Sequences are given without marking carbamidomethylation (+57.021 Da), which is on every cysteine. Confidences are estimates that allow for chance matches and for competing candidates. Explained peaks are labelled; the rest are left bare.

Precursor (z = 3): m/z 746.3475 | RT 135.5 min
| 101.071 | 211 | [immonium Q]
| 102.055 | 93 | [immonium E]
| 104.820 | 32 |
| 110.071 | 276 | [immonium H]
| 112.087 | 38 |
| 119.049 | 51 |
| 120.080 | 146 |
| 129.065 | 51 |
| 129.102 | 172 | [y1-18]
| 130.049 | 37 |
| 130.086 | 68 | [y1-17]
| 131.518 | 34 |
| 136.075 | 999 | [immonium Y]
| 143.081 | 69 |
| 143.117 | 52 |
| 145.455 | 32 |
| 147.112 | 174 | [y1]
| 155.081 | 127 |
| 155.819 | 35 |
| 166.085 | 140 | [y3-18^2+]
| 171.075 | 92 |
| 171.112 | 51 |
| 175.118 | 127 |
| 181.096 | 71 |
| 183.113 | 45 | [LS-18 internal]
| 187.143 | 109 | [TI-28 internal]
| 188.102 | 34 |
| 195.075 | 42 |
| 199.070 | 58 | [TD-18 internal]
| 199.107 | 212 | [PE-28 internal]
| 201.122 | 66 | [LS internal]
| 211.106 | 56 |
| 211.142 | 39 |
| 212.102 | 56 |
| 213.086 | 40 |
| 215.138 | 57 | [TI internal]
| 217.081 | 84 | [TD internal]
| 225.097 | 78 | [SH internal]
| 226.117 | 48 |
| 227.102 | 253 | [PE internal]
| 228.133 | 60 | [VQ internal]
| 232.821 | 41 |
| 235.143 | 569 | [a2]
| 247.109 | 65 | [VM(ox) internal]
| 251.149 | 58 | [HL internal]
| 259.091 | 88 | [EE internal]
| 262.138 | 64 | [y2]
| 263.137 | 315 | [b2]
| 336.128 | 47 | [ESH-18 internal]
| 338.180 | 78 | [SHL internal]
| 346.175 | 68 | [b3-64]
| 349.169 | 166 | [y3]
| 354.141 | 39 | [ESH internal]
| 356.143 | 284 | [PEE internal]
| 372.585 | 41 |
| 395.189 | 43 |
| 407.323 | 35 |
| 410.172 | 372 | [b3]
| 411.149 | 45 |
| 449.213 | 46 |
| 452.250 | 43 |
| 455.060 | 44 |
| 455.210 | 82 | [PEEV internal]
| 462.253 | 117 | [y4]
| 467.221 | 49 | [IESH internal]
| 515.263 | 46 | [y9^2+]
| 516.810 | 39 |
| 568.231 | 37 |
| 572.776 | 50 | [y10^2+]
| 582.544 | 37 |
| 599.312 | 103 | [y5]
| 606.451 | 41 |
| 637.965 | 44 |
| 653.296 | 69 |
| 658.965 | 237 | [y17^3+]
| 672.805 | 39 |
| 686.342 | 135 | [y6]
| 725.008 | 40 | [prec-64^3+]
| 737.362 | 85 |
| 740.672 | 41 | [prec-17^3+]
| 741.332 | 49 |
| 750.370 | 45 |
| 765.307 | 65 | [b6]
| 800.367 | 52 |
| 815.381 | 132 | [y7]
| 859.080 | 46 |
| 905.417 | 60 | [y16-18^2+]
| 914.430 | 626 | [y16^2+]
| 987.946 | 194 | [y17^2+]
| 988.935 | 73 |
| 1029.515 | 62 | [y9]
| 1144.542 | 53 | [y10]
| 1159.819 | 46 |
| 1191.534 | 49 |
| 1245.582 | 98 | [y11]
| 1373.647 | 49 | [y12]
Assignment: YVM(ox)PEEVQTDTIESHLSDK - near certain, 99%
Modified residues: oxidation on M3
Elemental formula: C95H149N23O37S
Calculated mass: 2236.0205 Da
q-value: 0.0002
Stretches of unproven order: Y1-V2, P4-E6, T11-I12

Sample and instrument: Derived from Brugia malayi. Conditions of this sample: material: whole worms; time: adult male; treatment: PNGase F deglycosylation in 18O water; extract: total tryptic peptides (no enrichment). Proteolysis: trypsin. Data were collected on Q Exactive.